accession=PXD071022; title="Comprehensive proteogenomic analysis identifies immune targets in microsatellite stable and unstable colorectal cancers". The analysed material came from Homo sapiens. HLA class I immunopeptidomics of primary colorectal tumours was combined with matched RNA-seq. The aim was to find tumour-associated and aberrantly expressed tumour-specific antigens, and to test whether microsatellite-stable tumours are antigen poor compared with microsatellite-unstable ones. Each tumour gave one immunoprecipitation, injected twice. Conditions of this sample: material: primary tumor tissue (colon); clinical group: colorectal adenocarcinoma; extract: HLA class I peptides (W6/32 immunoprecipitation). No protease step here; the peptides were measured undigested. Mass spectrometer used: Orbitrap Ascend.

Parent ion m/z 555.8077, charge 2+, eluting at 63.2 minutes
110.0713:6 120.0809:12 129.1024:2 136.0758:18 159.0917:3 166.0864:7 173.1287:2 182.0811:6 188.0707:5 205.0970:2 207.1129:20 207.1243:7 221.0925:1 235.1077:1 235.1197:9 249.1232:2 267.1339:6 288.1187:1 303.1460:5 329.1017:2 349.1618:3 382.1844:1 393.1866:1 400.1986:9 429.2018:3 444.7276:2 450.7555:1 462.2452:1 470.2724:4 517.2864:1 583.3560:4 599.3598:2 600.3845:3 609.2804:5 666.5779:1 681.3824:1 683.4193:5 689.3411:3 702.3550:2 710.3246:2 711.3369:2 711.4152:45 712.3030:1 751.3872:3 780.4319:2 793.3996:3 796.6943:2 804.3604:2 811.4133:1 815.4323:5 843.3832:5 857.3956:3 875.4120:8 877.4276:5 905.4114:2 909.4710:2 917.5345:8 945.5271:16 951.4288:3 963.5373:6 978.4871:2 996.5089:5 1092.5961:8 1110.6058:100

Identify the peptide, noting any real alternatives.
1) RAIELQPHF	almost certain

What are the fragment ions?
y1 166.0864
y2 303.1460
y3 400.1986
b4 470.2724
b5 583.3560
b6 711.4152
b8 945.5271
y3-H2O 382.1844
a6 683.4193
a8 917.5345
precursor 1110.6058
imm(H) 110.0713
imm(F) 120.0809

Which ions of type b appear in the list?
b4, b5, b6 and b8.

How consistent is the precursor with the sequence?
The deviation from the calculated m/z of 555.8064 is +2.4 ppm.